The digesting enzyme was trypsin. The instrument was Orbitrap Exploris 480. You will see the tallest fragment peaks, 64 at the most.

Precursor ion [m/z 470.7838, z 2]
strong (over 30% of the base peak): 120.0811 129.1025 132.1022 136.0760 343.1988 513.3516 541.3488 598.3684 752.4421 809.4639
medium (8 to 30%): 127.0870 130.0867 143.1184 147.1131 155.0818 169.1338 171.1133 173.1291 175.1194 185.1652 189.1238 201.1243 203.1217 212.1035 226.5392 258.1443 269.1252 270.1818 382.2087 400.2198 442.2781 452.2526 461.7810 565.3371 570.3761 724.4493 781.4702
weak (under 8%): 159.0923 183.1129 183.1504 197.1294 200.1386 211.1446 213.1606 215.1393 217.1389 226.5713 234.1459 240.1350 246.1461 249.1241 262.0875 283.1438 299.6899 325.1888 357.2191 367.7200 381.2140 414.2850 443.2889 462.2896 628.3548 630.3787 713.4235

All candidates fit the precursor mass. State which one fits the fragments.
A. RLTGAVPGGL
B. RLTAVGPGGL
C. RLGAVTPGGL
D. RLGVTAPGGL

Select B (RLTAVGPGGL). In terms of matched b and y ions, the counts are 8 for A, 11 for B, 8 for C and 8 for D.

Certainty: confident, 99%
Labelled peaks: [(132.1022, "y1"), (171.1133, "y2-H2O"), (189.1238, "y2"), (212.1035, "int GPG"), (246.1461, "y3"), (269.1252, "int GPGG"), (299.6899, "b6²⁺"), (325.1888, "y4-H2O"), (343.1988, "y4"), (367.7200, "b8-H2O²⁺"), (400.2198, "y5"), (414.2850, "a4"), (442.2781, "b4"), (461.7810, "p-H2O²⁺"), (513.3516, "a5"), (541.3488, "b5"), (570.3761, "a6"), (598.3684, "b6"), (724.4493, "a8"), (752.4421, "b8"), (781.4702, "a9"), (809.4639, "b9")]